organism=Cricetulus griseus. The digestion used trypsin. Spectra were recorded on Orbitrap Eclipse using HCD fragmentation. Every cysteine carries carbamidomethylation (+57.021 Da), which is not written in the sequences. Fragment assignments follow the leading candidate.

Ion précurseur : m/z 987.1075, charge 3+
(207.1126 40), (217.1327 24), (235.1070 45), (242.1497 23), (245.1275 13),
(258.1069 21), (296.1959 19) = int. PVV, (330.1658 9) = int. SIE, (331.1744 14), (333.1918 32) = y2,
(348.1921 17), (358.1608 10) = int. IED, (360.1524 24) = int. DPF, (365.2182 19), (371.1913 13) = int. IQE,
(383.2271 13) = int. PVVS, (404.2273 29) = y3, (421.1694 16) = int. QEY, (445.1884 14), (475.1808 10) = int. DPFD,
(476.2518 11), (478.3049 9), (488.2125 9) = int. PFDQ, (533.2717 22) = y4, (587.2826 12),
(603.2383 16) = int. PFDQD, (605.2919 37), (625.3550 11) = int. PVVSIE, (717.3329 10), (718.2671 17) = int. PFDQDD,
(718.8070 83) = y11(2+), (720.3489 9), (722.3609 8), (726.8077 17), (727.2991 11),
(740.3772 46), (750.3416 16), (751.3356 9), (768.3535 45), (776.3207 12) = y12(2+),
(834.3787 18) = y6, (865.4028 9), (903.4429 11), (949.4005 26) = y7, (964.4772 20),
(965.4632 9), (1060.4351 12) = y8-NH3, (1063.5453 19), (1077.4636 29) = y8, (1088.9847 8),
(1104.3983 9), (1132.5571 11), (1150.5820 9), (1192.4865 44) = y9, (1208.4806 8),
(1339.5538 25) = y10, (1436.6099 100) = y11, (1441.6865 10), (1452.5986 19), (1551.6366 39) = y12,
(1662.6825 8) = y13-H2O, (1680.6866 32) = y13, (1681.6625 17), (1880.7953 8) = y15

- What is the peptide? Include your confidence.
  SYIQEYPVVSIEDPFDQDDWEAWK, probability 99%

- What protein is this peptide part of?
  phosphopyruvate hydratase (A0A8C2LL85), residues 273 to 296 (shared; other genes: 1).

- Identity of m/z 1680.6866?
  You are looking at y13 at m/z 1680.6866, which corresponds to the last 13 residues (EDPFDQDDWEAWK), charge 1+.

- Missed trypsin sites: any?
  The peptide contains none.

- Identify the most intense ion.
  m/z: 1436.6099 | Ion: y11 | Description: the last 11 residues (PFDQDDWEAWK), charge 1+